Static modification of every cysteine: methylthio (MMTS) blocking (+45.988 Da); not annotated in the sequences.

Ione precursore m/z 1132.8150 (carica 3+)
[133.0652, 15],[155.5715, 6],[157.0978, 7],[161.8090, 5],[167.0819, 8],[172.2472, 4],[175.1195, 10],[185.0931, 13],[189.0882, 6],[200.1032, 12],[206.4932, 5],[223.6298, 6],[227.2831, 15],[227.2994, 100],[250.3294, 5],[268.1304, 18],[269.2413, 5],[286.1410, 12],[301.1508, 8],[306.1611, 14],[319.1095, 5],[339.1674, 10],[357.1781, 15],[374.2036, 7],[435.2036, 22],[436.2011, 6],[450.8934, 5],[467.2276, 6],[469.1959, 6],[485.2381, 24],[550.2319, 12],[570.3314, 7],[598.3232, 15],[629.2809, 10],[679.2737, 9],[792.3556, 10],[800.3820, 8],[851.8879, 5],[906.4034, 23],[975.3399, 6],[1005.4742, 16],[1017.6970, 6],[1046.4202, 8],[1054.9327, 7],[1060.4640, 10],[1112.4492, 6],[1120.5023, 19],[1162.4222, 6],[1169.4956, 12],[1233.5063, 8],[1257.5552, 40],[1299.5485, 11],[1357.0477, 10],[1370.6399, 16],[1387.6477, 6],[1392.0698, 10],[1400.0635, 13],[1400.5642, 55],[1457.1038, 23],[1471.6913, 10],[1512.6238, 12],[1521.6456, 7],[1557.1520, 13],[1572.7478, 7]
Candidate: PSTAQLSDMEIDECEETTLHDVNIEDEMR
Chance of being right: 0.99
Modifications: only the fixed ones | Molecular formula: C136H218N36O57S4 | Calculated mass: 3395.4149 Da | Share of listed intensity explained: 53% | Backbone bonds with an ion: 23 of 28 | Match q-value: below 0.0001 | Observed mass: 3395.423 Da
Labelled peaks:
157.0978,a(2)
167.0819,b(2)-H2O
175.1195,y(1)
185.0931,b(2)
189.0882,int ST
200.1032,int AQ
268.1304,b(3)-H2O
286.1410,b(3)
301.1508,int TAQ
306.1611,y(2)
339.1674,b(4)-H2O
357.1781,b(4)
435.2036,y(3)
467.2276,b(5)-H2O
485.2381,b(5)
550.2319,y(4)
598.3232,b(6)
629.2809,y(10)(2+)
679.2737,y(5)
792.3556,y(6)
800.3820,b(8)
906.4034,y(7)
1005.4742,y(8)
1046.4202,y(17)-NH3(2+)
1054.9327,y(17)(2+)
1060.4640,b(10)
1112.4492,y(18)(2+)
1120.5023,y(9)
1233.5063,y(20)(2+)
1257.5552,y(10)
1370.6399,y(11)
1400.0635,y(23)(2+)
1471.6913,y(12)
1572.7478,y(13)

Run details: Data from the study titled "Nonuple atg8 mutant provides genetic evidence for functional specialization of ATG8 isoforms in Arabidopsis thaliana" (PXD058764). This sample is of Arabidopsis thaliana origin. The sample: strain: Col-0; material: seedlings, 7-day-old; extract: streptavidin pull-down of biotinylated proteins, on-bead trypsin digest. Digestion was done with trypsin. These are HCD spectra acquired on Orbitrap Exploris 480.